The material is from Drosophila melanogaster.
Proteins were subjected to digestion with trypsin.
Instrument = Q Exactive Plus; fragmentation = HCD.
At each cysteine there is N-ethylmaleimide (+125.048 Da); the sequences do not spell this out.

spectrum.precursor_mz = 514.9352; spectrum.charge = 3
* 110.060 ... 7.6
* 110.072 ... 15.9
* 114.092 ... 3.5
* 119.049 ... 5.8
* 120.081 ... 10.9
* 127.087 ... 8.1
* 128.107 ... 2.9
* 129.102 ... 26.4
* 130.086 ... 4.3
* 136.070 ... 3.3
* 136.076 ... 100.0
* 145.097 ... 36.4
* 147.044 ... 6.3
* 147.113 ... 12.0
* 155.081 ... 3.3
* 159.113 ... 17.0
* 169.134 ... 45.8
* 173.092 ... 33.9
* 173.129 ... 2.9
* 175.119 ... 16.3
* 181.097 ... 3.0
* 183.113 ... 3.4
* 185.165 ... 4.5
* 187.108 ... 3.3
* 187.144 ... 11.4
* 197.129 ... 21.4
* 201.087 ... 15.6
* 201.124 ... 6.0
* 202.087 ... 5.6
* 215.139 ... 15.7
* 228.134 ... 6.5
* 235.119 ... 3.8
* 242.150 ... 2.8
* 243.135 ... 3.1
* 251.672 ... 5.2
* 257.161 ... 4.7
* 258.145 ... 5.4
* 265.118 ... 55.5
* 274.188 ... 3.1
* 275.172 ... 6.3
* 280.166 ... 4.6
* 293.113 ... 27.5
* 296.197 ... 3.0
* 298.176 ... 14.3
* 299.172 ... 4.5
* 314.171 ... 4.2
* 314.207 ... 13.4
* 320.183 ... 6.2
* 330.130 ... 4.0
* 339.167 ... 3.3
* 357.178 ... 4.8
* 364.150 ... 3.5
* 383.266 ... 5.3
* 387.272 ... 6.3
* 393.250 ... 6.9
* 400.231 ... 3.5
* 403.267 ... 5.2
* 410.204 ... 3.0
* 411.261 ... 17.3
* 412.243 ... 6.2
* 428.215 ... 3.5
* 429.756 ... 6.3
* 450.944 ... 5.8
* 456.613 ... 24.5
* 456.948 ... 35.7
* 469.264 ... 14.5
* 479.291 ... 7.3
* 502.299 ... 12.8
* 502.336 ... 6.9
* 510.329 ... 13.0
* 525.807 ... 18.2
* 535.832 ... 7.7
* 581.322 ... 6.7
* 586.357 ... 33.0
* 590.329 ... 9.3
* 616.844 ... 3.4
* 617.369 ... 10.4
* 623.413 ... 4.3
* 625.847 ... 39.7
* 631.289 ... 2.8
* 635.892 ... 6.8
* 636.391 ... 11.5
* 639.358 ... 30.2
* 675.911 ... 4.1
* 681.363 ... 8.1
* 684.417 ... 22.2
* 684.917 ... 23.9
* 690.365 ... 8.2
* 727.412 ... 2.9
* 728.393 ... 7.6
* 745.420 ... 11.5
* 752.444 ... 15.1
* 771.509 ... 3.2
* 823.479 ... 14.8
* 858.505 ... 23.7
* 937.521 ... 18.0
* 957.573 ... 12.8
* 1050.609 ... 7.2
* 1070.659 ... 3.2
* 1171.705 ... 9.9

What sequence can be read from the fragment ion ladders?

For the precursor at m/z 514.9352 in charge state 3+, the neutral mass is 1541.784 Da.

y series, C-terminal residue first, counted from water plus a proton (19.018):
y1 175.119: +156.101 = R
y2 274.188: +99.069 = V
y3 387.272: +113.084 = L/I
y4 502.299: +115.027 = D
y5 639.358: +137.059 = H
y6 752.444: +113.086 = L/I
y7 823.479: +71.035 = A
y8 937.521: +114.042 = N
y9 1050.609: +113.088 = L/I
From the final y ion to the whole peptide (MH+): 492.18 = an unassigned stretch

The b ions, taken from the N-terminus, build up from a proton (1.007):
b2 293.113: +292.106 = a gap consistent with E + Y
b3 364.150: +71.037 = A

The complement of y 1050.609 lies 129.04 from b 364.150: E

Putting the steps together: (292.106 Da)AELNALHDLVR. This is not a full sequence. Any L could be I.

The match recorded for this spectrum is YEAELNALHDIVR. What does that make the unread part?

292.106 = YE (calculated 292.106)
Calculated mass 1541.784 Da; observed 1541.784 Da.

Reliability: 0.99
Matched peaks: 110.072 -> imm(H), 136.076 -> imm(Y), 175.119 -> y1, 257.161 -> y2-NH3, 265.118 -> a2, 274.188 -> y2, 293.113 -> b2, 299.172 -> LNA internal, 314.171 -> AEL internal, 320.183 -> y5 2+, 330.130 -> EAE internal, 339.167 -> ELN-H2O internal, 357.178 -> ELN internal, 364.150 -> b3, 387.272 -> y3, 412.243 -> y7 2+, 428.215 -> AELN internal, 469.264 -> y8 2+, 502.299 -> y4, 525.807 -> y9 2+, 581.322 -> y10-H2O 2+, 590.329 -> y10 2+, 616.844 -> y11-H2O 2+, 625.847 -> y11 2+, 639.358 -> y5, 681.363 -> y12-H2O 2+, 690.365 -> y12 2+, 752.444 -> y6, 823.479 -> y7, 937.521 -> y8, 1050.609 -> y9
Probably co-isolated: ATPVTLVLQDVKQK [z=3] - 147.113 -> y1, 173.092 -> b2, 275.172 -> y2, 403.267 -> y3, 502.336 -> y4, 745.420 -> y6, 858.505 -> y7, 957.573 -> y8, 1070.659 -> y9, 1171.705 -> y10